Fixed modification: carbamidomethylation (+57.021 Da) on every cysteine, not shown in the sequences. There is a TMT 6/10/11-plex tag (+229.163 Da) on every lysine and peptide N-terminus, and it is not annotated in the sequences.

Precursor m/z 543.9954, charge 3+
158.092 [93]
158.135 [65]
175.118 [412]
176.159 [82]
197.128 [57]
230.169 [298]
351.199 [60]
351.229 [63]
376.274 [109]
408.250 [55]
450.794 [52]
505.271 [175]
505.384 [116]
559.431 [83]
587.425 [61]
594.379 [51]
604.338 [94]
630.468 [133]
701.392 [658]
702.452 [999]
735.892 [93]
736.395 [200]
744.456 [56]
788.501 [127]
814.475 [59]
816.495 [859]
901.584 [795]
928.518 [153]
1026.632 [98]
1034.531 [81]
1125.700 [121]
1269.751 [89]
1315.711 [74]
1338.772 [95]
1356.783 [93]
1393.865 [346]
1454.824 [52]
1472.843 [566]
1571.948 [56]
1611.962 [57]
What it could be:
#1 KDNIPVSGSVR: confident, 99%
Chemical formula: C65[13C]8H126N18[15N]2O21; Precursor error: +1.7 ppm; Explained intensity: 60%; Cleavages seen: 9 of 10; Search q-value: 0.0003; Protein: polyribonucleotide nucleotidyltransferase (NEMVEDRAFT_v1g30443, A7RP27); Location: 552-562; Order not shown by the fragments: S7-G8
Assigned peaks:
158.092 [93] <y1-17>
158.135 [65] <?>
175.118 [412] <y1>
176.159 [82] <?>
197.128 [57] <internal-PV>
230.169 [298] <whole tag>
351.199 [60] <y7^2>
351.229 [63] <?>
376.274 [109] <?>
408.250 [55] <?>
450.794 [52] <?>
505.271 [175] <y5>
505.384 [116] <?>
559.431 [83] <a1>
587.425 [61] <b1>
594.379 [51] <?>
604.338 [94] <y6>
630.468 [133] <?>
701.392 [658] <y7>
702.452 [999] <b2>
735.892 [93] <?>
736.395 [200] <?>
744.456 [56] <?>
788.501 [127] <a3>
814.475 [59] <y8>
816.495 [859] <b3>
901.584 [795] <?>
928.518 [153] <y9>
1026.632 [98] <b5>
1034.531 [81] <?>
1125.700 [121] <b6>
1269.751 [89] <b8>
1315.711 [74] <?>
1338.772 [95] <b9-18>
1356.783 [93] <b9>
1393.865 [346] <?>
1454.824 [52] <?>
1472.843 [566] <?>
1571.948 [56] <?>
1611.962 [57] <?>

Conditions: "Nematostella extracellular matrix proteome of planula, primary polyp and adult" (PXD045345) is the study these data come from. The origin of the sample is Nematostella vectensis. Sample details: material: decellularized mesoglea (extracellular matrix). Proteolysis: trypsin. Instrument for these spectra: Q Exactive.